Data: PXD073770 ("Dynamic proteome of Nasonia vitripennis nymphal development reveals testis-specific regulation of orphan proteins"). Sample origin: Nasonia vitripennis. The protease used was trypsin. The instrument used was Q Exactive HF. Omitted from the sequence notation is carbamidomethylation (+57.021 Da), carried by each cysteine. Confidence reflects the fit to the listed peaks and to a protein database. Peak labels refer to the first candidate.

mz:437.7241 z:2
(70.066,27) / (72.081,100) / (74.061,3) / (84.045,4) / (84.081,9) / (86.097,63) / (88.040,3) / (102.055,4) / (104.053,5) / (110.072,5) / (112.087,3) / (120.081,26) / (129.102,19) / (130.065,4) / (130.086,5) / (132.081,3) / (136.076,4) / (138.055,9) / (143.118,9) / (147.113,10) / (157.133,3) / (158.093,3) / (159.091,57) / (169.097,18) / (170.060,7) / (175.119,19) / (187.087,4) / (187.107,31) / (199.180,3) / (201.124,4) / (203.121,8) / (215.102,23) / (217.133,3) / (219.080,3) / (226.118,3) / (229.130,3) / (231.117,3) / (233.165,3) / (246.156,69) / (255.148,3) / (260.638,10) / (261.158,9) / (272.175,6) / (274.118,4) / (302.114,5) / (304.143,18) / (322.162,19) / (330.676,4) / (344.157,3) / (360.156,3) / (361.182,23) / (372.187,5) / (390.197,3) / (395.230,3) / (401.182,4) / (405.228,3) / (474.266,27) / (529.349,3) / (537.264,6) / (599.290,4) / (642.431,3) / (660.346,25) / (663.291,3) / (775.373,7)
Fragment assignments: 72.081 is immonium V | 86.097 is immonium L/I | 88.040 is immonium D | 112.087 is immonium R-17 | 158.093 is y1-17 | 159.091 is immonium W | 175.119 is y1 | 187.107 is a2 | 215.102 is b2 | 229.130 is y2-17 | 246.156 is y2 | 274.118 is int. DW-28 | 302.114 is int. DW | 322.162 is y5-17^2 | 330.676 is y5^2 | 344.157 is y3-17 | 361.182 is y3 | 401.182 is b3 | 474.266 is y4 | 660.346 is y5 | 775.373 is y6
Top candidate: VDWLDAR - confident, 99%
Molecular formula: C39H59N11O12
Calculated mass: 873.4345 Da
Share of listed intensity explained: 63%
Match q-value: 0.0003